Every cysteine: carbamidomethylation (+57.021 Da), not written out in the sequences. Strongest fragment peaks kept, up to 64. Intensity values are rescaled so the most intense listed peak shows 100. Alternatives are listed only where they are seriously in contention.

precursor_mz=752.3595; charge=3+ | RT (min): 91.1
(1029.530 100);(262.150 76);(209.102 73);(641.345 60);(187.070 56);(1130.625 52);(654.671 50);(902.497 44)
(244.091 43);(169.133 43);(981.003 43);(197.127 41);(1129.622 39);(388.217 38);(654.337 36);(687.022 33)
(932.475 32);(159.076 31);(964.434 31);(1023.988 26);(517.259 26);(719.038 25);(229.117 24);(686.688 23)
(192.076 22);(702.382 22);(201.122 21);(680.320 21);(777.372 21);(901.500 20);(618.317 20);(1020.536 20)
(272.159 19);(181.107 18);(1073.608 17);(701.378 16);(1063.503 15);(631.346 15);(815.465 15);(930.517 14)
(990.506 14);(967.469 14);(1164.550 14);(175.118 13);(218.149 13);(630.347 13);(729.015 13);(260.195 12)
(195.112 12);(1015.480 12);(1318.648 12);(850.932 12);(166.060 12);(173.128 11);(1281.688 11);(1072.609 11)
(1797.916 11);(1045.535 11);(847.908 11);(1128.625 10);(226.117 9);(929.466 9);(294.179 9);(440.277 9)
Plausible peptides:
1. AHNSYVQHCIDWNRDVLK: probable, 90%
Calculated monoisotopic mass: 2254.0702 Da
Matched intensity: 11%
Organism: Sparus aurata
Matched peaks: 260.195 is y2+; 930.517 is y7+; 1045.535 is y8+; 1318.648 is y10+; 1023.988 is y16++; 209.102 is b2+; 1015.480 is y16-NH3++; 181.107 is a2+
Looks chimeric with: DAGEGGLSLAIEGPSK (2+), giving 187.070 is b2+; 244.091 is b3+; 388.217 is y4+; 517.259 is y5+; 701.378 is y7+; 901.500 is y9+; 1128.625 is y12+

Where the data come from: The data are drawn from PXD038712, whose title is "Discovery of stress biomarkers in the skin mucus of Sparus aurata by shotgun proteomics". Species: Sparus aurata. The sample: material: skin mucus; treatment: hypoxia. The proteins underwent trypsin digestion. Run on Q Exactive.